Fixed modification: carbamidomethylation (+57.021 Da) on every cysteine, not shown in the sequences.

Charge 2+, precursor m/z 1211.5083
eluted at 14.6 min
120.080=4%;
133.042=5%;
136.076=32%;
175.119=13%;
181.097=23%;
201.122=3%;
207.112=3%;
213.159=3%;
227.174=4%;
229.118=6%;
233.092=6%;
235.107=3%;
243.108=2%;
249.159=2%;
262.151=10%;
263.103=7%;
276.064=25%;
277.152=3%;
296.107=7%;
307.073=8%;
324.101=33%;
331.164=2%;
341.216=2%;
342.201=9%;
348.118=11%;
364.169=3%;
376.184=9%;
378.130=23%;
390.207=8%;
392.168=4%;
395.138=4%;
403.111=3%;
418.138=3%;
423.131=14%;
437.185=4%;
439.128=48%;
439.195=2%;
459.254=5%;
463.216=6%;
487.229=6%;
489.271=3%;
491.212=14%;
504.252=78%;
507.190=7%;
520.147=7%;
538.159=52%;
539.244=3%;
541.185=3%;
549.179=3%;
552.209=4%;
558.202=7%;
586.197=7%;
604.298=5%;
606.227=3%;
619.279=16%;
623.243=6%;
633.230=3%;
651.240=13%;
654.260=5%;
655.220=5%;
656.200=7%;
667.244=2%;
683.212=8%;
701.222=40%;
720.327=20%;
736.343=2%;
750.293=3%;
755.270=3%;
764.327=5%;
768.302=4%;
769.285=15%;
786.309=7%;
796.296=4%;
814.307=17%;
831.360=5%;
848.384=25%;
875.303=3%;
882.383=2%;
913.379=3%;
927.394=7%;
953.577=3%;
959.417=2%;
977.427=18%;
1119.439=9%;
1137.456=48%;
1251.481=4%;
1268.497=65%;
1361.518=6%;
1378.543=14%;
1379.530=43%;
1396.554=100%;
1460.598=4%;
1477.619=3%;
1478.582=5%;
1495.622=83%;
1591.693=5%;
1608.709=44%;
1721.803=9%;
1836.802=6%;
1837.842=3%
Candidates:
* YCDFDILVQMCEQTDNQSR [very high]
Modified residues: only the fixed ones
Molecular formula: C99H152N28O37S3
Calculated mass: 2421.0035 Da
Backbone bonds with an ion: 17 of 18
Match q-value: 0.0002
Observed mass: 2421.002 Da
Fragment assignments: 175.119: y1+; 262.151: y2+; 390.207: y3+; 504.252: y4+; 619.279: y5+; 720.327: y6+; 848.384: y7+; 977.427: y8+; 1137.456: y9+; 1268.497: y10+; 1396.554: y11+; 1495.622: y12+; 1608.709: y13+; 1721.803: y14+; 324.101: b2+; 439.128: b3+; 586.197: b4+; 701.222: b5+; 814.307: b6+; 927.394: b7+; 487.229: y4-NH3+; 831.360: y7-NH3+; 959.417: y8-H2O+; 1119.439: y9-H2O+; 1251.481: y10-NH3+; 1378.543: y11-H2O+; 1379.530: y11-NH3+; 1477.619: y12-H2O+; 1591.693: y13-NH3+; 683.212: b5-H2O+; 796.296: b6-H2O+; 296.107: a2+; 558.202: a4+; 786.309: a6+; 201.122: DI-CO internal; 213.159: LV internal; 227.174: IL internal; 229.118: DI internal; 235.107: DF-CO internal; 243.108: NQ internal; 263.103: DF internal; 276.064: CD internal; 341.216: LVQ internal; 342.201: DIL internal; 376.184: FDI internal; 378.130: DFD internal; 418.138: CEQ internal; 423.131: CDF internal; 489.271: FDIL internal; 491.212: DFDI internal; 538.159: CDFD internal; 549.179: QMCE internal; 120.080: immonium F; 133.042: immonium C(cam); 136.076: immonium Y

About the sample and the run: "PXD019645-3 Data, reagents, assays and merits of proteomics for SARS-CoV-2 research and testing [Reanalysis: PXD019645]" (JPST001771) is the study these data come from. Sample details: material: cells. The peptides result from digestion with trypsin. Instrument for these spectra: Orbitrap Fusion Lumos.